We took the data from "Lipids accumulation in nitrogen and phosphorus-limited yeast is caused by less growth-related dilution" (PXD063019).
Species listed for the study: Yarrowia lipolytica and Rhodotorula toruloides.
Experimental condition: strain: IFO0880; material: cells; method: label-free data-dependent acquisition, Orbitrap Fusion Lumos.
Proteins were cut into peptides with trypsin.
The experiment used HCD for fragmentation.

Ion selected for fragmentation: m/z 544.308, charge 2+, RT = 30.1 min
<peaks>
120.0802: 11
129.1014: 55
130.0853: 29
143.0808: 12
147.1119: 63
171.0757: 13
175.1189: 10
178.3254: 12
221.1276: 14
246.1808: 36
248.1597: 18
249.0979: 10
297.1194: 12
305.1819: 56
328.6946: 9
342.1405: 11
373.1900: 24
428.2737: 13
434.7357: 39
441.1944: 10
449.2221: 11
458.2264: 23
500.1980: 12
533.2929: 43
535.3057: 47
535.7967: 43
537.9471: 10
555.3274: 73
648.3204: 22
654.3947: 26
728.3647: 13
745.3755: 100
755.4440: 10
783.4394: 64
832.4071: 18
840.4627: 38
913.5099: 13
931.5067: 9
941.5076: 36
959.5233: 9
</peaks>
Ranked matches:
- RLAVDVEGTK 99%
Modified residues: none; Molecular formula: C46H82N14O16; Theoretical neutral mass: 1086.6033 Da; Bonds covered: 7 of 9; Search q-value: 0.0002; Observed mass: 1086.601 Da
Ion assignments:
- 555.33: b5
- 783.44: b7
- 147.11: y1
- 305.18: y3
- 129.10: y1-H2O
- 535.31: precursor-H2O^2
- 535.80: precursor-NH3^2
- 533.29: y5
- 840.46: b8
- 941.51: b9
- 130.09: y1-NH3
- 654.39: b6
- 648.32: y6
- 248.16: y2
- 913.51: y9-H2O
- 755.44: a7
- 931.51: y9